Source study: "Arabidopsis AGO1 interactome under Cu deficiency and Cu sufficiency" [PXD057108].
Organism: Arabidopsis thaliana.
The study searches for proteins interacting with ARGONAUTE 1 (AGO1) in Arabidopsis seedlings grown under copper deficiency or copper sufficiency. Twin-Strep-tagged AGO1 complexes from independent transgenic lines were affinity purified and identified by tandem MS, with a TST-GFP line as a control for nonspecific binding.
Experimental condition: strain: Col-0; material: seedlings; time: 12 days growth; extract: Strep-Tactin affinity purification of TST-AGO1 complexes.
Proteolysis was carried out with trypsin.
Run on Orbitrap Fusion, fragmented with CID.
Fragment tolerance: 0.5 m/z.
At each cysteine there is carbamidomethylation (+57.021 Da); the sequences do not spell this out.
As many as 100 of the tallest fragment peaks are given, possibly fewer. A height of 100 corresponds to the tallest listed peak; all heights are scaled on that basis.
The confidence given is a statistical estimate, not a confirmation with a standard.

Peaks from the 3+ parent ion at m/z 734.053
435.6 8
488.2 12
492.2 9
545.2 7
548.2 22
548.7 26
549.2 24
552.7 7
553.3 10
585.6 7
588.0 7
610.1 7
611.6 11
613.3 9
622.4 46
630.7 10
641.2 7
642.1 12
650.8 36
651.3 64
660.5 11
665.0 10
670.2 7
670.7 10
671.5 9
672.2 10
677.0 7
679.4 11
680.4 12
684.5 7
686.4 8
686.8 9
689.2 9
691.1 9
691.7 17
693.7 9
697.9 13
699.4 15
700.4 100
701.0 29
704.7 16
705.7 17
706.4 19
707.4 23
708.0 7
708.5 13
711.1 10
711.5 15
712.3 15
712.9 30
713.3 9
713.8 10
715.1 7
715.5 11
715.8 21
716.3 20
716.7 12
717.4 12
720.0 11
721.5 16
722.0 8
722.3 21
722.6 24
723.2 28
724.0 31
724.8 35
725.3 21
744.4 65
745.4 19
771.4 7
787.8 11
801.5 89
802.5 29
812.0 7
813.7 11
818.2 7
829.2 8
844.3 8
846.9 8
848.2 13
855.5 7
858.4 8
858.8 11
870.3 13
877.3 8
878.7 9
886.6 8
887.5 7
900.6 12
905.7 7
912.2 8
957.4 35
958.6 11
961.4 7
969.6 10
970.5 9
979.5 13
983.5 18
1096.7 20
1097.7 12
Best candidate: QCGAAPGDLILFGVGPVTSVNK
Probability: 0.99
Monoisotopic mass: 2199.1358 Da
Matched intensity: 35%
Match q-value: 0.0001
What each peak is: 700.4 b14++ | 801.5 y8 | 744.4 y7 | 622.4 b12++ | 650.8 b13++ | 957.4 y10 | 802.5 y8 iso1 | 722.6 y14++ | 548.2 y5 | 1096.7 b11 | 745.4 y7 iso1 | 983.5 b10 | 870.3 b9 | 900.6 y9 | 488.2 b5 | 1097.7 b11 iso1 | 958.6 y10 iso1 | 552.7 y11++